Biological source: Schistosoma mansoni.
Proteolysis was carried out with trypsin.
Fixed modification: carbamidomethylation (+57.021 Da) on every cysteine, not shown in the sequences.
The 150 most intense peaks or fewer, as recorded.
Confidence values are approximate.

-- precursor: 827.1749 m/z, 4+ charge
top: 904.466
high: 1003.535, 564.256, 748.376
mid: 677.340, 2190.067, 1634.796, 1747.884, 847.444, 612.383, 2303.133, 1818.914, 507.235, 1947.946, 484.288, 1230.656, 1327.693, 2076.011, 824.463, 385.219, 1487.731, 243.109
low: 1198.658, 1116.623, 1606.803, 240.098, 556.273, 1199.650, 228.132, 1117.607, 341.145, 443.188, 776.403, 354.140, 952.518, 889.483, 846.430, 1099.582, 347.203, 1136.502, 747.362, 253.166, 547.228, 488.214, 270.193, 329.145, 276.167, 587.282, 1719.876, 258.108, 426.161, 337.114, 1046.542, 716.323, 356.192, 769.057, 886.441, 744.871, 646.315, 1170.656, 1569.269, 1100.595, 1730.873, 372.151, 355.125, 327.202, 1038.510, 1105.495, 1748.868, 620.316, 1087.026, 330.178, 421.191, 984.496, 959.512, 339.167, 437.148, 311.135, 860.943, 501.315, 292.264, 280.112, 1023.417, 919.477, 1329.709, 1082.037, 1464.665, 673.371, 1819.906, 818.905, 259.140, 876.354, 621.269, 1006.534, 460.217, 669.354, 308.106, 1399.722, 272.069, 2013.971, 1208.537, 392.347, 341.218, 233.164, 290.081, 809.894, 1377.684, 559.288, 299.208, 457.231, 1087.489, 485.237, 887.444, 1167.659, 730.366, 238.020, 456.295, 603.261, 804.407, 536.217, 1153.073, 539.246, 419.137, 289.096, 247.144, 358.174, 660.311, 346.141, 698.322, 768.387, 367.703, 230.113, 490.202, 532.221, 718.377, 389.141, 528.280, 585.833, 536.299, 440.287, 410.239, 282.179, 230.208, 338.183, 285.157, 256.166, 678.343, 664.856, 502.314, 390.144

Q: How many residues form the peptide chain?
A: 29 residues long.

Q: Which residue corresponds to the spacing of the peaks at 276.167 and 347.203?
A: Observed 71.036, residue mass 71.037, matched to alanine (A).

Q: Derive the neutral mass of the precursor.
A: Subtract 1.00728 from the m/z and multiply the result by 4: 3304.670 Da.

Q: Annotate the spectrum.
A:
904.47,y9
1003.54,y10
564.26,y5
748.38,y7
677.34,y6
2190.07,b18
1634.80,b13
1747.88,b14
847.44,y8
612.38,b5
2303.13,b19
1818.91,b15
507.24,y4
1947.95,b16
484.29,b4
1230.66,y12
1327.69,b11
2076.01,b17
824.46,b7
385.22,b3
1487.73,b12
243.11,internal QN
1198.66,b10
1116.62,y11
1606.80,a13
240.10,internal EQ-H2O
341.15,internal PDQ
443.19,internal AEQN
354.14,internal EQN-H2O
952.52,b8
1099.58,b9
347.20,y3
253.17,b2-NH3
547.23,y5-NH3
488.21,internal PDQF
270.19,b2
329.15,internal AEQ
276.17,y2
587.28,internal PDQFV
258.11,internal EQ
716.32,internal PDQFVE
356.19,internal QNL
1170.66,a10
372.15,internal EQN
327.20,internal NLV
1038.51,b17²⁺
1087.03,b18-NH3²⁺
330.18,y3-NH3
421.19,internal CFI
437.15,internal ECF
311.14,internal AEQ-H2O
280.11,internal CF-CO
1819.91,b15 iso1
259.14,y2-NH3
308.11,internal CF
272.07,internal EC-H2O
341.22,internal GVAI
290.08,internal EC
485.24,internal EQNL
730.37,y7-H2O
456.30,a4
536.22,internal FVEC
419.14,internal ECF-H2O
289.10,internal GCA
247.14,internal FV
660.31,y6-NH3
768.39,b19³⁺
230.11,internal EQ-CO
490.20,y4-NH3
256.17,internal VGV
678.34,y6 iso1
390.14,internal GCAT

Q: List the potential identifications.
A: LRDVKPDQFVECFIAEQNLVGVAIGCATR (firm)

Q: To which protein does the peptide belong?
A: transketolase (A0A5K4F1T0), residues 349 to 377 (not unique: other genes encoding it, 1).

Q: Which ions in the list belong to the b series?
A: b2, b3, b4, b5, b7, b8, b9, b10, b11, b12, b13, b14, b15, b16, b17, b18 and b19.

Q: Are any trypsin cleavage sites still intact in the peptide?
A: After R2; 1 in total.